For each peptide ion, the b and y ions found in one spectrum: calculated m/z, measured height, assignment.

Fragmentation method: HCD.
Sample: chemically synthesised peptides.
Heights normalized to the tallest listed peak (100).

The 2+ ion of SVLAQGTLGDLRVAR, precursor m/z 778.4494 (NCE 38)
175.119 100 y1
187.108 75 b2
246.156 6 y2
300.192 55 b3
345.224 7 y3
371.229 14 b4
529.309 7 y10^2+
593.339 8 y11^2+
614.410 37 y5
628.857 14 y12^2+
685.399 23 y13^2+
786.458 9 y7
1057.611 6 y10
1185.670 6 y11

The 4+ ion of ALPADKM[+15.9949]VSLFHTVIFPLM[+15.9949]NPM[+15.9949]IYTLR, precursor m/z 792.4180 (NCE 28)
175.119 7 y1
185.128 8 b2
282.181 2 b3
288.203 3 y2
389.251 10 y3
455.247 100 y7^2+
468.245 1 b5
512.268 13 y8^2+
547.301 3 b15^3+
552.314 21 y4
585.786 8 y9^2+
596.324 3 b16^3+
628.674 3 b17^3+
663.847 2 b12^2+
665.398 20 y5
690.854 6 y11^2+
714.371 11 b13^2+
715.381 7 b19^3+
743.376 2 b7
763.905 17 b14^2+
812.433 11 y6
820.447 46 b15^2+
842.444 3 b8
893.982 77 b16^2+
909.486 54 y7
942.508 5 b17^2+
989.518 3 y16^2+
999.050 25 b18^2+
1023.529 28 y8
1042.560 3 b10
1072.568 7 b19^2+
1129.589 15 b20^2+
1170.565 7 y9
1189.629 3 b11
1639.888 2 b15

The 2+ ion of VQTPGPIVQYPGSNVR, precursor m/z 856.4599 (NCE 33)
175.119 35 y1
228.134 54 b2
329.182 18 b3
615.336 19 y11^2+
629.337 100 y6
692.373 80 y13^2+
742.896 44 y14^2+
792.400 66 y7
920.458 65 y8
1019.527 51 y9
1229.664 28 y11
1286.685 34 y12
1383.738 79 y13
1484.786 18 y14